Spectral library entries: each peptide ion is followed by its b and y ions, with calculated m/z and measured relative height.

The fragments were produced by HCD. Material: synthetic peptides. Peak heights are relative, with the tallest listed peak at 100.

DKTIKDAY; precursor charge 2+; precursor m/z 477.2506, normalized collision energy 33
182.0812 (98) <y1>
244.1292 (66) <b2>
253.1183 (15) <y2>
293.6816 (2) <b5++>
345.1768 (26) <b3>
351.1951 (10) <b6++>
355.6896 (1) <y6++>
368.1452 (4) <y3>
386.7136 (12) <b7++>
419.7371 (24) <y7++>
458.2609 (49) <b4>
496.2402 (100) <y4>
586.3559 (7) <b5>
609.3243 (40) <y5>
701.3828 (6) <b6>
710.3719 (74) <y6>
772.4199 (12) <b7>

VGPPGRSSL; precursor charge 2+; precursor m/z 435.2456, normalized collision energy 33
157.0972 (4) <b2>
308.6743 (15) <y6++>
357.2007 (47) <y7++>
385.7114 (1) <y8++>
519.2885 (7) <y5>
616.3413 (100) <y6>
713.3940 (12) <y7>
770.4155 (19) <y8>

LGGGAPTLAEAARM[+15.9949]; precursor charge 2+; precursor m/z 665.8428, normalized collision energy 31
166.0532 (7) <y1>
171.1128 (8) <b2>
228.1343 (3) <b3>
285.1557 (9) <b4>
322.1544 (4) <y2>
356.1928 (25) <b5>
393.1915 (6) <y3>
453.2456 (2) <b6>
464.2286 (13) <y4>
488.2500 (69) <y9++>
523.7686 (5) <y10++>
554.2933 (4) <b7>
580.7900 (1) <y12++>
583.3198 (2) <b13++>
593.2712 (17) <y5>
609.3008 (3) <y13++>
664.3083 (34) <y6>
667.3774 (4) <b8>
738.4145 (1) <b9>
777.3923 (18) <y7>
878.4400 (12) <y8>
975.4928 (100) <y9>
1046.5299 (3) <y10>
1103.5514 (2) <y11>
1160.5729 (3) <y12>
1217.5942 (4) <y13>

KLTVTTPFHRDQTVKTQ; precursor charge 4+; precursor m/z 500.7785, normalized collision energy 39
147.0764 (83) <y1>
242.1863 (22) <b2>
248.1241 (100) <y2>
343.2340 (25) <b3>
371.5317 (6) <y9+++>
376.2191 (56) <y3>
420.5546 (3) <y10+++>
442.3024 (28) <b4>
452.9055 (28) <y11+++>
475.2875 (8) <y4>
488.2645 (8) <y8++>
543.3501 (14) <b5>
556.7940 (47) <y9++>
576.3351 (6) <y5>
591.3431 (3) <b10++>
630.3282 (28) <y10++>
644.3978 (14) <b6>
678.8546 (42) <y11++>
729.3784 (8) <y12++>
779.9023 (8) <y13++>
829.4365 (3) <y14++>
1112.5807 (6) <y9>

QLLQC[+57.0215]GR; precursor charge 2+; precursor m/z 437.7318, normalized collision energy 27
175.1190 (8) <y1>
232.1404 (17) <y2>
242.1499 (21) <b2>
260.6185 (4) <y4++>
317.1605 (18) <y5++>
355.2340 (8) <b3>
392.1711 (56) <y3>
520.2296 (72) <y4>
633.3137 (100) <y5>
746.3978 (10) <y6>

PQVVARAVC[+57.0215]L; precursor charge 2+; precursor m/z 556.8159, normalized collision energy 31
132.1019 (3) <y1>
226.1186 (66) <b2>
292.1326 (14) <y2>
325.1870 (19) <b3>
361.7190 (4) <b7++>
411.2532 (4) <b8++>
424.2554 (3) <b4>
491.2686 (8) <b9++>
618.3392 (4) <y5>
651.3937 (3) <b6>
689.3763 (17) <y6>
722.4308 (3) <b7>
788.4447 (54) <y7>
821.4992 (14) <b8>
887.5131 (100) <y8>
1015.5717 (31) <y9>

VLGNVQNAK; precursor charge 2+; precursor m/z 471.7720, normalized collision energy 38
147.1128 (73) <y1>
213.1598 (45) <b2>
218.1499 (26) <y2>
332.1928 (78) <y3>
384.2242 (8) <b4>
460.2514 (32) <y4>
559.3198 (30) <y5>
673.3628 (13) <y6>
730.3842 (100) <y7>
843.4683 (19) <y8>

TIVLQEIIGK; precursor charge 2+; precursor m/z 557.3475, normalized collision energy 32
147.1128 (4) <y1>
204.1343 (22) <y2>
215.1390 (100) <b2>
314.2074 (25) <b3>
317.2183 (23) <y3>
344.2054 (1) <y6++>
400.7475 (3) <y7++>
427.2915 (3) <b4>
430.3024 (12) <y4>
450.2816 (2) <y8++>
555.3501 (7) <b5>
559.3450 (16) <y5>
684.3926 (2) <b6>
687.4036 (34) <y6>
800.4876 (56) <y7>
899.5560 (99) <y8>
1012.6401 (1) <y9>

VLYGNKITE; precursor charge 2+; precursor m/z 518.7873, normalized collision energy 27
148.0604 (9) <y1>
213.1598 (41) <b2>
249.1081 (13) <y2>
376.2231 (2) <b3>
412.7111 (12) <y7++>
469.2531 (5) <y8++>
490.2871 (2) <y4>
604.3301 (4) <y5>
661.3515 (24) <y6>
675.3824 (3) <b6>
788.4665 (9) <b7>
824.4149 (100) <y7>
889.5142 (5) <b8>
937.4989 (10) <y8>

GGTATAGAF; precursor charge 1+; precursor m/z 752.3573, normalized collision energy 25
365.1819 (14) <y4>
388.1827 (41) <b5>
459.2198 (42) <b6>
516.2413 (39) <b7>
587.2784 (100) <b8>